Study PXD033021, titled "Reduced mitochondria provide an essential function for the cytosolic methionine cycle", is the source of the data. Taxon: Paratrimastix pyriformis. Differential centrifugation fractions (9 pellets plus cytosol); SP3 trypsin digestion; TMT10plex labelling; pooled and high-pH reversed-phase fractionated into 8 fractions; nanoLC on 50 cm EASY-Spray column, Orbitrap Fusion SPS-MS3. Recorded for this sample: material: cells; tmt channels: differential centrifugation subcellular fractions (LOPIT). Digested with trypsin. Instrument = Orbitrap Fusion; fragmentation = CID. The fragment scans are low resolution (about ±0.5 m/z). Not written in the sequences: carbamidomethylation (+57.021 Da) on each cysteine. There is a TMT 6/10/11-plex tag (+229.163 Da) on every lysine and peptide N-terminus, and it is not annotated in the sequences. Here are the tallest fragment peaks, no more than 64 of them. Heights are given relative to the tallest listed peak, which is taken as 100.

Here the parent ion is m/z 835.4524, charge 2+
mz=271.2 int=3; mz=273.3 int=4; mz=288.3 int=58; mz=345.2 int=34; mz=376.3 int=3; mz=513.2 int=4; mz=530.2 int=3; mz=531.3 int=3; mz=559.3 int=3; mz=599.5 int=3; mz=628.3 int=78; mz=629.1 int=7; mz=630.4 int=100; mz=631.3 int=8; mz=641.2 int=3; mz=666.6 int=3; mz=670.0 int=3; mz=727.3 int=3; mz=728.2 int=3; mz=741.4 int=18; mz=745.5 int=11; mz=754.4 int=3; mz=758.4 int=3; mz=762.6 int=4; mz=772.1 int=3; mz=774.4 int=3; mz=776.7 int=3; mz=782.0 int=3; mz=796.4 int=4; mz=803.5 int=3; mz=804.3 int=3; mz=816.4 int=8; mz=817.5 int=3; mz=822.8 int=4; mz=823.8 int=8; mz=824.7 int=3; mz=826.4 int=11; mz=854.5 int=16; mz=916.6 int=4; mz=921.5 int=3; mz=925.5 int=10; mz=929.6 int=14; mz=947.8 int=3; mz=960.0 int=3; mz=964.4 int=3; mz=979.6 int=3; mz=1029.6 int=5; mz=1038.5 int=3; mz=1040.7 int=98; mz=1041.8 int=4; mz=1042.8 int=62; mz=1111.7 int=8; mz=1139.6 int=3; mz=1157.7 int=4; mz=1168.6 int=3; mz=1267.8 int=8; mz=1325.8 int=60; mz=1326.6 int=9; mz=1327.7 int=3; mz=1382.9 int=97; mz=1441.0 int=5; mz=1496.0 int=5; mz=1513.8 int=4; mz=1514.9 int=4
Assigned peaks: y(2)-NH3 (271.2), y(2) (288.3), b(1) (345.2), b(3) (513.2), y(5) (559.3), b(4) (628.3), b(4) iso1 (629.1), y(6) (630.4), y(6) iso1 (631.3), b(5) (741.4), y(7) (745.5), y(8) (816.4), y(8) iso1 (817.5), b(6) (854.5), b(7) (925.5), y(9) (929.6), b(8) (1040.7), b(8) iso1 (1041.8), y(10) (1042.8), b(9) (1111.7), y(11)-H2O (1139.6), y(11) (1157.7), b(10) (1168.6), b(11) (1267.8), y(13) (1325.8), b(12) (1382.9), b(13) (1496.0)
Ranked matches:
1) DPADILADAGVDLR: almost certain, 99%
Mods: only the fixed ones | Formula: C69[13C]4H121N18[15N]O25 | Precursor mass error: +1.0 ppm | Bonds covered: 12 of 13 | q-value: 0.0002 | Source protein: Oligoendopeptidase F (PAPYR_8097, A0ABQ8UG04) | Order not fixed by the main ion series: P2-A3